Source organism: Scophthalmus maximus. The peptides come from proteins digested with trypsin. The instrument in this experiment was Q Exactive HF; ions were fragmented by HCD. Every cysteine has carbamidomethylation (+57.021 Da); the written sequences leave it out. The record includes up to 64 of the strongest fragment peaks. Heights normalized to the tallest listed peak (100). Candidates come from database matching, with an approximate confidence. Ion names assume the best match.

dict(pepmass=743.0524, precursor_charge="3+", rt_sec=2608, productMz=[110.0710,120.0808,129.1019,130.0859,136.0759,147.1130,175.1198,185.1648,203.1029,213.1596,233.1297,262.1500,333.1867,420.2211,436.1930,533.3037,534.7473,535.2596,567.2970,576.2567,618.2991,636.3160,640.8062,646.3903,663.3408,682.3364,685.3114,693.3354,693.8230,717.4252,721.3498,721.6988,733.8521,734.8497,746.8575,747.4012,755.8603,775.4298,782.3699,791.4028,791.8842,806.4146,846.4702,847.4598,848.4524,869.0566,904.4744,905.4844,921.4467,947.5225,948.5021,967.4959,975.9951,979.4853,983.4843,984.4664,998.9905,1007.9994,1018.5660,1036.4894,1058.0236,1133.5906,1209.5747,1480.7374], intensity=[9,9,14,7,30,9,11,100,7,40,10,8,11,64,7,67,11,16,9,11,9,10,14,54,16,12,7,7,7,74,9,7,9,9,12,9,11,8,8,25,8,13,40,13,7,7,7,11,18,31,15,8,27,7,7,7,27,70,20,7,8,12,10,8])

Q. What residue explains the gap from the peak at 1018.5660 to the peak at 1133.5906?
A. Peak-to-peak difference 115.0246; matches aspartate (D), residue mass 115.0269.

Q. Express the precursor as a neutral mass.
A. Computed: 2226.135 Da. Method: (m/z − 1.00728) × 3.

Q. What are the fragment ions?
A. 175.1198 [y1 +R]; 262.1500 [y2 +S]; 333.1867 [y3 +A]; 420.2211 [y4 +S]; 533.3037 [y5 +I]; 646.3903 [y6 +L]; 717.4252 [y7 +A]; 846.4702 [y8 +E]; 947.5225 [y9 +T]; 1209.5747 [y11 +DM[Oxidation]]; 1480.7374 [y14 +TGI]; 979.4853 [y19(2+)]; 1007.9994 [y20(2+) +G]; 213.1596 [b2 +LV]; 747.4012 [b8]; 848.4524 [b9 +T]; 905.4844 [b10 +G]; 1018.5660 [b11 +I]; 1133.5906 [b12 +D]; 567.2970 [b12(2+)]; 640.8062 [b13(2+) +M[Oxidation]]; 755.8603 [b15(2+) +TE]; 904.4744 [b18(2+) +ALI]; 983.4843 [b20(2+) +SA]; 975.9951 [y20-CH4SO(2+)]; 998.9905 [y20-H2O(2+)]; 682.3364 [b14-H2O(2+)]; 746.8575 [b15-H2O(2+)]; 782.3699 [b16-H2O(2+)]; 185.1648 [a2]; 110.0710 [imm H]

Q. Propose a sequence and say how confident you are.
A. LVGPSGHVTGIDM[Oxidation]TEALISASR
P(correct): 99%
Could also be: n/a

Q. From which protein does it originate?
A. Arsenite methyltransferase (zgc:153372, A0A2U9B5N3), residues 91 to 112.